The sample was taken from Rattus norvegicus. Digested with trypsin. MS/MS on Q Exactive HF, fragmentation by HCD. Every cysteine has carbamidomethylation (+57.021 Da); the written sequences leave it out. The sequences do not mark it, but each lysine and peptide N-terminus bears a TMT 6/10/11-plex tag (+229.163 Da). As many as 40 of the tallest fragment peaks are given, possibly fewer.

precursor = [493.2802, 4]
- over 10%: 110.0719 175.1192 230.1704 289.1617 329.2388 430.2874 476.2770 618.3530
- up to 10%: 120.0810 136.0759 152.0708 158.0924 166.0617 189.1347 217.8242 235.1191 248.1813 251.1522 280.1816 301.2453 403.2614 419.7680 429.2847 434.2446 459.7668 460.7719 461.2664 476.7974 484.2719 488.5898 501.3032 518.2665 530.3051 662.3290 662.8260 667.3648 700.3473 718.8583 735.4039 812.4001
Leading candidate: RDPHPGEPEKPPR (0.90)
Mods: only the fixed ones
Monoisotopic mass: 1969.0899 Da
Error: +0.9 ppm
Residues the ladder does not order: R1-D2, P3-H4, P5-E7, P8-P12
Assigned peaks: imm. H = 110.07, y1-NH3 = 158.09, y1 = 175.12, whole tag = 230.17, b2++ = 251.15, y6++ = 476.80, b2-NH3 = 484.27, b2 = 501.30, y9++ = 618.35, b4 = 735.40